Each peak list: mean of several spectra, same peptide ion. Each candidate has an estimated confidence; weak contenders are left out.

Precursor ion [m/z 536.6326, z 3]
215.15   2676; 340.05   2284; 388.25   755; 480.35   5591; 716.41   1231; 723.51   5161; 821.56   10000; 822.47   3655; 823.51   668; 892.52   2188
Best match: LTLN(+0.98)GDTAVELDVL(+6.02)K - fairly high
Chemical formula: C64[13C]6H120N16O26; Theoretical neutral mass: 1606.8761 Da; Explained intensity: 74%; Cleavages seen: 4 of 14; From protein: Citrate synthase (gltA, P0ABH7); Residues: 8-22; Order not fixed by the main ion series: L1-T2, L3-T7, V9-L11, D12-K15
Interpreted peaks: 480.35 [y_4]; 821.56 [y_7]; 892.52 [y_8]; 215.15 [b_2]; 716.41 [b_7]; 822.47 [y_7 isotope]

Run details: Organism(s): Escherichia coli. The spectra were recorded with HCD fragmentation. MS2 resolution: low (0.5 m/z tolerance).